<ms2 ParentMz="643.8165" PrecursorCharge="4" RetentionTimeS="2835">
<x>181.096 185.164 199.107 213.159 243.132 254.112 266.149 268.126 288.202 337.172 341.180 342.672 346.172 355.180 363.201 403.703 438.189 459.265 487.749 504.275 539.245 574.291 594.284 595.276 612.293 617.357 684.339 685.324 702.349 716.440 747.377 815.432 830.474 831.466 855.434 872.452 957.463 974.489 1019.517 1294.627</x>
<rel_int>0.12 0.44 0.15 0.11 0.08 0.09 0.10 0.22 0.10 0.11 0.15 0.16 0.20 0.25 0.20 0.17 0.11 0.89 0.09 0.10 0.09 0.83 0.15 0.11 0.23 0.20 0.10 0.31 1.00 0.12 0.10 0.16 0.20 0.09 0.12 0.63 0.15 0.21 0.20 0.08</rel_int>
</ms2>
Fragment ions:
288.202,y2
459.265,y4
574.291,y5
702.349,y6
815.432,y7
872.452,y8
1019.517,y9
1294.627,y12
684.339,y6-H2O
685.324,y6-NH3
342.672,y6-H2O^2
855.434,y8-NH3
181.096,int(PT-H2O)
199.107,int(PT)
266.149,int(PPA)
363.201,int(PPPA)
Ranking:
#1 [+42.0106]-M[+15.9949]KEPSSPPPAPTSSTFGLQDGNLR: 90%
PTMs: acetylation on the N-terminus and oxidation on M1
Elemental formula: C110H174N30O39S
Calculated monoisotopic mass: 2571.2275 Da
Precursor error: +3.6 ppm
Explained intensity: 58%
Bonds covered: 8 of 23
Protein: MICOS complex subunit MIC25 (CHCHD6, Q9BRQ6)

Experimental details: The specimen is from Homo sapiens. Sample details: strain: HEK293; material: NOX4 co-immunoprecipitate from cell lysate; treatment: bait: anti-NOX4 antibody; mixed: NOX4 overexpressing versus control HEK293 cells; fraction: gel slice 04. Digested with trypsin. Which fragmentation method? HCD.